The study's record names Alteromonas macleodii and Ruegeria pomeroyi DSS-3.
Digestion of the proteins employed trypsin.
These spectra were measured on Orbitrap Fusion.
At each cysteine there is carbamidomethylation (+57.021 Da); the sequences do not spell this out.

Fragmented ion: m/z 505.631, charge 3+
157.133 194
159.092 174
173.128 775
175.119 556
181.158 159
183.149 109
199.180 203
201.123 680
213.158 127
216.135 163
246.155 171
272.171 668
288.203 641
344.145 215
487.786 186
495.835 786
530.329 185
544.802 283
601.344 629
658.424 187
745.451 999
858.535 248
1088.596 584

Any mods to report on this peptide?
Negative.

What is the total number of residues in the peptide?
13 residues long.

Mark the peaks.
a2 (173.128), y1 (175.119), b2 (201.123), internal SK (216.135), y2 (288.203), internal LDD (344.145), y4 (530.329), y9++ (544.802), y10++ (601.344), y5 (658.424), y6 (745.451), y7 (858.535), y9 (1088.596)

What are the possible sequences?
LSLLDDLSKLEIR
Chance of being right: 99%
Not ruled out: none

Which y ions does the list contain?
y1, y2, y4, y5, y6, y7, y9 and y10.

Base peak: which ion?
That peak, m/z 745.451, is y6: the last 6 residues (SKLEIR), charge 1+.

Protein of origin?
Membrane fusion protein (MFP) family protein (SPO1994, Q5LRX7, Ruegeria pomeroyi), residues 278 to 290.